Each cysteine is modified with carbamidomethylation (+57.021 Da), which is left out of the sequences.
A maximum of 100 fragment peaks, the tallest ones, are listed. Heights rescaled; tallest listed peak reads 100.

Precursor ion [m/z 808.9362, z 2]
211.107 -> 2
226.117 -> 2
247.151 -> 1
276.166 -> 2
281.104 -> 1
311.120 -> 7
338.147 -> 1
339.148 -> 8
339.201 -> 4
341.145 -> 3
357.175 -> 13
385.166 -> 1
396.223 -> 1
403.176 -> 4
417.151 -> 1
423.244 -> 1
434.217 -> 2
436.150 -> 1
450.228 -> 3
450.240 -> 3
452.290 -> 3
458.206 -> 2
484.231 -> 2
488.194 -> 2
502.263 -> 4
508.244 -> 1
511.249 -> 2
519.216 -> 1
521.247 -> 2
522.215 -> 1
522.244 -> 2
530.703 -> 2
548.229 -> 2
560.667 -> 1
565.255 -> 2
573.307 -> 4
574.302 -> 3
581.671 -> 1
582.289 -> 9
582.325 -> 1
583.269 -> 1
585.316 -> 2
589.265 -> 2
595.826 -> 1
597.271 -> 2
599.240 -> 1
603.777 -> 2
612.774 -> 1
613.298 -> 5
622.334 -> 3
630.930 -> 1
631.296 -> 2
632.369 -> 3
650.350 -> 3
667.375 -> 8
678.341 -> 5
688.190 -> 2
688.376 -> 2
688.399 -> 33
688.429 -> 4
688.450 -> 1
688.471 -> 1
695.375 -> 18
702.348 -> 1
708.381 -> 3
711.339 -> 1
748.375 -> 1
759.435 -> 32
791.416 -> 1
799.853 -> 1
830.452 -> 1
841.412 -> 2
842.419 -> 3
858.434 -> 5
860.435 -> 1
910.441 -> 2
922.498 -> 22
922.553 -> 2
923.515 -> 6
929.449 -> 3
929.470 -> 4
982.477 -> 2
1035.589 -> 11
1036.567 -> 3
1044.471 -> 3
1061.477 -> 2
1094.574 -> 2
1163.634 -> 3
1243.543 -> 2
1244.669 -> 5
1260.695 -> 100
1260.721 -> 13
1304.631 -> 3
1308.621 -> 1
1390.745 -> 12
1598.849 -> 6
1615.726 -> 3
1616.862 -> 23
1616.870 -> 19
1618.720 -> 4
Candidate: LNEPQIYAPTTLTR, high, 99%
PTMs: none | Molecular formula: C72H117N19O23 | Calculated mass: 1615.8570 Da | Mass error: +0.5 ppm | Intensity explained: 59% | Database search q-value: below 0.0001 | Source protein: TonB-dependent outer membrane receptor (CCNA_02792, A0A0H3CBJ1) | Position in protein: 736-749 | Specificity: one end was not made by the enzyme | Order taken from the database: L1-E3, P9-L12, T13-R14
Assigned peaks:
276.166	y2
688.399	y6
759.435	y7
922.498	y8
1035.589	y9
1163.634	y10
582.325	y10^2+
1260.695	y11
357.175	b3
582.289	b5
695.375	b6
858.434	b7
929.470	b8
622.334	y11-17^2+
211.107	b2-17
565.255	b5-17
678.341	b6-17
841.412	b7-17
667.375	a6
1616.862	prec
226.117	internal-PQ
339.201	internal-PQI
341.145	internal-NEP
502.263	internal-PQIY

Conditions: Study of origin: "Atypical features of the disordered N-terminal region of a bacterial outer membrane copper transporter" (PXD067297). The sample was taken from Caulobacter vibrioides NA1000. Conditions of this sample: strain: NA1000; medium: PYE. Cleavage enzyme: trypsin. Mass spectrometer: timsTOF Pro.